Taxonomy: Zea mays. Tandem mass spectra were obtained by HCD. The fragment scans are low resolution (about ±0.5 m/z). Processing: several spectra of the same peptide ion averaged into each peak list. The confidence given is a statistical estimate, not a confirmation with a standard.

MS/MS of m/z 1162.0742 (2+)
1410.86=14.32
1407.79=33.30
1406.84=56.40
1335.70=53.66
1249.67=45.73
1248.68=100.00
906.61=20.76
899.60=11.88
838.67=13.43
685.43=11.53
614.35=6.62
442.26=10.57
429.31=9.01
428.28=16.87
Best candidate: WVSLSGTSVASPSSASVNSSVGEK
Match confidence: 60%
Identified fragments:
1410.86=14.32 = unknown
1407.79=33.30 = y15 isotope
1406.84=56.40 = y15
1335.70=53.66 = y14
1249.67=45.73 = y13 isotope
1248.68=100.00 = y13
906.61=20.76 = y9
899.60=11.88 = b9-H2O
838.67=13.43 = y18-H2O 2+
685.43=11.53 = unknown
614.35=6.62 = unknown
442.26=10.57 = unknown
429.31=9.01 = unknown
428.28=16.87 = unknown